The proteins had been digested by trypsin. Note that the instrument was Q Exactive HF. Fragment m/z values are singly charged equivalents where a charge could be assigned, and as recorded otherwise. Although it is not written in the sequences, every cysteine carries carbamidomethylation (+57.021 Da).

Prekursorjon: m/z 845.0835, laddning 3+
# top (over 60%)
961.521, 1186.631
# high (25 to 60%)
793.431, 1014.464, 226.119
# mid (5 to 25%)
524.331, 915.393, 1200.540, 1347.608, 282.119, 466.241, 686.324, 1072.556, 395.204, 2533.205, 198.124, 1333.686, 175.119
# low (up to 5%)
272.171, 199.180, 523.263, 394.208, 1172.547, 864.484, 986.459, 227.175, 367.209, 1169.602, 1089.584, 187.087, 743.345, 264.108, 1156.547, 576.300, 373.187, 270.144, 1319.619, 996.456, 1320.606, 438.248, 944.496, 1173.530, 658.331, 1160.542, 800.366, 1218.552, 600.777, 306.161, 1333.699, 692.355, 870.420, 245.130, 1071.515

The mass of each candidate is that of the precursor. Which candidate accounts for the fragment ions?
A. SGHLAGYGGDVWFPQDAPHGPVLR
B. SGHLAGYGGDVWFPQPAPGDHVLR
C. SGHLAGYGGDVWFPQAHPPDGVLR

It is B, SGHLAGYGGDVWFPQPAPGDHVLR. Number of matched b and y ions: 17 for A, 19 for B and 17 for C.

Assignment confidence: 99%
Matched peaks: 961.521 is y9, 1186.631 is y11, 793.431 is y7, 1014.464 is b11, 226.119 is PQ internal, 524.331 is y4, 915.393 is b10, 1200.540 is b12, 1347.608 is b13, 282.119 is b3, 466.241 is b5, 686.324 is b7, 1072.556 is y10-NH3, 395.204 is b4, 198.124 is PQ-CO internal, 175.119 is y1, 523.263 is b6, 394.208 is PQPA internal, 1172.547 is a12, 367.209 is a4, 1169.602 is y11-NH3, 1089.584 is y10, 743.345 is b8, 264.108 is b3-H2O, 373.187 is FPQ internal, 1319.619 is a13, 996.456 is b11-H2O, 438.248 is a5, 944.496 is y9-NH3, 658.331 is a7, 800.366 is b9, 600.777 is b12^2, 1333.699 is y12, 245.130 is FP internal